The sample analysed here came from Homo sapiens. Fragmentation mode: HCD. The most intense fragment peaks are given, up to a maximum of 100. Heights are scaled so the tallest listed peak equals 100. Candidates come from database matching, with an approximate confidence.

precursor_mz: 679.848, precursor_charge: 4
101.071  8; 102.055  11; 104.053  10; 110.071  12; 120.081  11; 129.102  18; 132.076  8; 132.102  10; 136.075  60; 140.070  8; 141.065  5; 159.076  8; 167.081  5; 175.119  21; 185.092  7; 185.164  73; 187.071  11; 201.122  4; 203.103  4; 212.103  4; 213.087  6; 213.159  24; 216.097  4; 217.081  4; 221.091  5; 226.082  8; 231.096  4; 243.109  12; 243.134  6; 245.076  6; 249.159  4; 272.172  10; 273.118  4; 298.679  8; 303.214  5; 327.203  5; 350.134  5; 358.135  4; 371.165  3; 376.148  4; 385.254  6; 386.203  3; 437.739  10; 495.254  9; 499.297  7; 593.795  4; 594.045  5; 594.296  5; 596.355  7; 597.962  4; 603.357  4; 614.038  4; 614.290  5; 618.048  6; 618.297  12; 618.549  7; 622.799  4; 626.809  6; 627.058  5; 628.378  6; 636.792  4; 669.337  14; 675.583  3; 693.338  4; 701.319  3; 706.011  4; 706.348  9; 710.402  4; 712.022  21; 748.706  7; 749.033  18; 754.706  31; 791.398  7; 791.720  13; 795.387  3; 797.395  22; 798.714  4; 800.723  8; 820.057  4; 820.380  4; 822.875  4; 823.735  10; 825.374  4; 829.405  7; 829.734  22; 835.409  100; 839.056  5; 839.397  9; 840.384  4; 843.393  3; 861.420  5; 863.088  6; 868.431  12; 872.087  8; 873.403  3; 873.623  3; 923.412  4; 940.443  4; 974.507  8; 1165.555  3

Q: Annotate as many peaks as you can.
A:
y1 175.119
y7^2 437.739
y8^2 495.254
y14^3 597.962
y16^3 669.337
y17^3 712.022
y18^3 754.706
y19^3 797.395
y20^3 835.409
y20^4 626.809
y21^3 868.431
b2 213.159
b3 327.203
y3-NH3 386.203
b13-NH3^2 791.398
a2 185.164
p-NH3^4 675.583
int. NQQ 371.165
immonium Q 101.071
immonium E 102.055
immonium M 104.053
y20^4 13C 627.058

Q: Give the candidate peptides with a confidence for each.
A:
  LVNQQQTLEEKMREDRDSLVER 99%